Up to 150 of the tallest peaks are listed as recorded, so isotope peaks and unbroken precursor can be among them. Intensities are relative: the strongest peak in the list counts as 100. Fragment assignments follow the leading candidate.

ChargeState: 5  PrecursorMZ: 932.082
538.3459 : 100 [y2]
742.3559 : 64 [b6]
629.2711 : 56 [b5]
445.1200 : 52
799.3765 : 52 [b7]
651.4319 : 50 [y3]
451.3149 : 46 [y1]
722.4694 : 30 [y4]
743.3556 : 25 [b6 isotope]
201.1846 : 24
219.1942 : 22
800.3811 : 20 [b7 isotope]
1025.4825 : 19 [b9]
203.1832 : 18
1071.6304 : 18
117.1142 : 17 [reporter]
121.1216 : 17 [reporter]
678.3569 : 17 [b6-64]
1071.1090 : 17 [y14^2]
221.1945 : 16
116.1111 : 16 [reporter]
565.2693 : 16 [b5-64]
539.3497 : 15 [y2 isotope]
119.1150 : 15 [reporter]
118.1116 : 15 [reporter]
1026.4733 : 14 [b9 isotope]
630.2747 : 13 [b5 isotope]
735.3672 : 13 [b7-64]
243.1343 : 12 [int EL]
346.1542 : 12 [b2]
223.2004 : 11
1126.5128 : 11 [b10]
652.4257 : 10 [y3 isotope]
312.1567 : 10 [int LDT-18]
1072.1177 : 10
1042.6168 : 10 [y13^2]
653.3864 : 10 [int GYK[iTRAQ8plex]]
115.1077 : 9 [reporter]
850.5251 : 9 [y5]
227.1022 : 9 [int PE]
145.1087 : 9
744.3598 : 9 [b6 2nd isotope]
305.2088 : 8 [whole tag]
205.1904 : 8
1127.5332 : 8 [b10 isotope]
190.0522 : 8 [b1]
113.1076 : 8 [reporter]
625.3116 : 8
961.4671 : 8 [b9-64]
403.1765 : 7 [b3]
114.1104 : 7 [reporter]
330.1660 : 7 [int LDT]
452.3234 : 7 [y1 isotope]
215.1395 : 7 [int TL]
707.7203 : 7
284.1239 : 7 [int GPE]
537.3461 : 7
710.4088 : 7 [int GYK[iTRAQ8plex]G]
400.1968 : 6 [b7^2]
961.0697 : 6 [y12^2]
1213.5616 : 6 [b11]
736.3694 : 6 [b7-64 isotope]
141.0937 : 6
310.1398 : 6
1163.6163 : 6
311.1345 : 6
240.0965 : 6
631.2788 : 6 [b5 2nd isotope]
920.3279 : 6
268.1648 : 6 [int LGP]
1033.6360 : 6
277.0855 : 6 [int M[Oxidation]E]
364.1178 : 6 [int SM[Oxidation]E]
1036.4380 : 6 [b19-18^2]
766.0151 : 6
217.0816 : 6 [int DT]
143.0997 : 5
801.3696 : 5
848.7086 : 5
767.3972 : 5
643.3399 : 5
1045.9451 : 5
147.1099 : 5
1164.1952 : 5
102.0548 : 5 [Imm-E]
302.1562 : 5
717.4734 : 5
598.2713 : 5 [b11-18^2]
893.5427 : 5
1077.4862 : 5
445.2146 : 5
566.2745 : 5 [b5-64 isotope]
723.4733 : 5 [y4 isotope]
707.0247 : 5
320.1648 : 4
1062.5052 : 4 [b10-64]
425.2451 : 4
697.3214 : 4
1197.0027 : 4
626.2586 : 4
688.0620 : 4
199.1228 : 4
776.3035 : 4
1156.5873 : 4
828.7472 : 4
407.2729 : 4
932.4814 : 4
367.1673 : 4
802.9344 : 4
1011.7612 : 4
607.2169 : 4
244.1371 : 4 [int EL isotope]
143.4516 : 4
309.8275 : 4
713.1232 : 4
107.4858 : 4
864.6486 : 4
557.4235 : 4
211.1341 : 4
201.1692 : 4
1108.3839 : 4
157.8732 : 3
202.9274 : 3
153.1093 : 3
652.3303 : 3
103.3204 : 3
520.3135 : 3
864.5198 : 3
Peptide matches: {"[Acetyl]-M[Oxidation]RGPELGPETSM[Oxidation]EGDVLDTLEALGYK[iTRAQ8plex]GPLLEEQALSK[iTRAQ8plex]": "90%"}
Theoretical neutral mass: 4655.3812 Da | Cleavages seen: 17 of 36 | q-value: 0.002 | Observed mass: 4655.374 Da

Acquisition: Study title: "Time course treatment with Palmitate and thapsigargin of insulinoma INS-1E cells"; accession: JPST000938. Sample organism: Rattus rattus. The sample: material: INS-1E insulinoma cells; strain: INS-1E. Digest: trypsin. Which instrument and fragmentation? LTQ Orbitrap Velos and HCD.